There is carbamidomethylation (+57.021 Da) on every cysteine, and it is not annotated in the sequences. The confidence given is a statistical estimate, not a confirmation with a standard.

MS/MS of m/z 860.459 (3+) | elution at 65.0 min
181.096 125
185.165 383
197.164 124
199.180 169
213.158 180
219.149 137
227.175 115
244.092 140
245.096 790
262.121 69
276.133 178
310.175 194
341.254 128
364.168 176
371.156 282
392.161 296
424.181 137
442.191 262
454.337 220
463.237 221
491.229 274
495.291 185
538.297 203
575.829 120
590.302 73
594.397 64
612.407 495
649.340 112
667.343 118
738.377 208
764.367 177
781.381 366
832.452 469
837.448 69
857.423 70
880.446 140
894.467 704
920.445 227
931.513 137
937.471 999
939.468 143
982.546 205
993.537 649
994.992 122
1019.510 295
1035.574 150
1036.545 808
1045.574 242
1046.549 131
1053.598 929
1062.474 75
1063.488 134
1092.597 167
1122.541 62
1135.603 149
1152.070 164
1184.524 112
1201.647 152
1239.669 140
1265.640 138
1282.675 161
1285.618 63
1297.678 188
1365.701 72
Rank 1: KVIISAPSADAPM[Oxidation]FVVGVNEGK[Carbamyl]YK
Confidence: 90%
Alternatives: nothing close
Calculated monoisotopic mass: 2578.3465 Da
Backbone bonds with an ion: 15 of 23
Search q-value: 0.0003
Protein's organism: Dreissena polymorpha
Order not fixed by the main ion series: K1-I3, S5-A6, P7-D10, G21-K22, Y23-K24
What each peak is:
181.096 125 none
185.165 383 int VI-CO
197.164 124 none
199.180 169 int II-CO
213.158 180 int VI
219.149 137 none
227.175 115 int II
244.092 140 int NE
245.096 790 int PM[Oxidation]
262.121 69 none
276.133 178 none
310.175 194 y2
341.254 128 b3
364.168 176 none
371.156 282 int PSAD
392.161 296 int PM[Oxidation]F
424.181 137 none
442.191 262 int PSADA
454.337 220 b4
463.237 221 none
491.229 274 int PM[Oxidation]FV
495.291 185 none
538.297 203 y4
575.829 120 b12 2+
590.302 73 int PM[Oxidation]FVV
594.397 64 b6-H2O
612.407 495 b6
649.340 112 b13 2+
667.343 118 y5
738.377 208 none
764.367 177 none
781.381 366 y6
832.452 469 none
837.448 69 none
857.423 70 none
880.446 140 y7
894.467 704 none
920.445 227 y8-NH3
931.513 137 none
937.471 999 y8
939.468 143 none
982.546 205 b10
993.537 649 none
994.992 122 none
1019.510 295 y9-NH3
1035.574 150 b11-H2O
1036.545 808 y9
1045.574 242 none
1046.549 131 none
1053.598 929 b11
1062.474 75 none
1063.488 134 none
1092.597 167 none
1122.541 62 none
1135.603 149 y10
1152.070 164 none
1184.524 112 none
1201.647 152 none
1239.669 140 none
1265.640 138 y11-NH3
1282.675 161 y11
1285.618 63 none
1297.678 188 b13
1365.701 72 none

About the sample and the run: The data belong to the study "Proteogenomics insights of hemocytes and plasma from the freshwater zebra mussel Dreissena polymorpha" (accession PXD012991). Sample organism: Dreissena polymorpha. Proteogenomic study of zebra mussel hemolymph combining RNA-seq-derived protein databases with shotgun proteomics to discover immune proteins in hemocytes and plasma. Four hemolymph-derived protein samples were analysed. The enzyme used for digestion was trypsin. Instrument = Q Exactive.